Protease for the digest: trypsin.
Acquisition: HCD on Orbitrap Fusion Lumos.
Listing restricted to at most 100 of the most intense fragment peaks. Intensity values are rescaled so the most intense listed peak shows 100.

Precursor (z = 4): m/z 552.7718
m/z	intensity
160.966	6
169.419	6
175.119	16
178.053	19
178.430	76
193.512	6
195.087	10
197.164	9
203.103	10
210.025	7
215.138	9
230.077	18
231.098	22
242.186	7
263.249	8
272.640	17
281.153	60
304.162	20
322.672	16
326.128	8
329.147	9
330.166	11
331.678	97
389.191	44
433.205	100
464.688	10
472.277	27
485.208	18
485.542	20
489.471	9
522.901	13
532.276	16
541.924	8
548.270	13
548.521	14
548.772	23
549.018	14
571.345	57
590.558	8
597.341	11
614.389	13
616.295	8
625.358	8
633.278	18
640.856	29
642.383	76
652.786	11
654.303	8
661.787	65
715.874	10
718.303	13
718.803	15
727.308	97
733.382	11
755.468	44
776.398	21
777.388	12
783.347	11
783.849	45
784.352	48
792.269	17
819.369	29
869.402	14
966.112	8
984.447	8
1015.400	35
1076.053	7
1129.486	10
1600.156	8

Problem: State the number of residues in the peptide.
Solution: Its length is 19 residues.

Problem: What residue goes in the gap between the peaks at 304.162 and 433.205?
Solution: With a residue mass of 129.043, glutamate (E) matches the gap of 129.043.

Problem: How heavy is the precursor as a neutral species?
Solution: Multiplying (m/z − 1.00728) by 4 gives a neutral mass of 2207.058 Da.

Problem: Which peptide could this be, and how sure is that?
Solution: KITEVALMGHLSC(+47.98)DTKEER
Match probability: 90%
Other contenders: none

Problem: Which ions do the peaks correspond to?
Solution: 175.119 y1 | 195.087 int GH | 203.103 int TE-CO | 215.138 int IT | 231.098 int TE | 242.186 b2 | 272.640 y4-NH3^2 | 281.153 y4^2 | 304.162 y2 | 322.672 y5-H2O^2 | 326.128 int MGH | 330.166 int TEV | 331.678 y5^2 | 389.191 y6^2 | 433.205 y3 | 464.688 y7^2 | 472.277 b4 | 485.208 y12^3 | 485.542 y12^3 iso1 | 522.901 y13^3 | 548.270 parent-H2O^4 | 548.521 parent-NH3^4 | 548.772 parent-NH3^4 iso1 | 549.018 parent-NH3^4 iso2 | 571.345 b5 | 597.341 b11^2 | 614.389 a6 | 625.358 b6-NH3 | 633.278 y10^2 | 640.856 b12^2 | 642.383 b6 | 652.786 y11-H2O^2 | 661.787 y11^2 | 718.303 y12-H2O^2 | 718.803 y12-H2O^2 iso1 | 727.308 y12^2 | 755.468 b7 | 783.849 y13^2 | 784.352 y13^2 iso1 | 819.369 y14^2 | 1015.400 y8

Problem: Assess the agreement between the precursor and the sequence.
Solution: theoretical_mz=552.7713; error=+0.8 ppm.

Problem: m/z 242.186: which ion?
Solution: The signal at m/z 242.186 corresponds to b2, namely the first 2 residues (KI), charge 1+.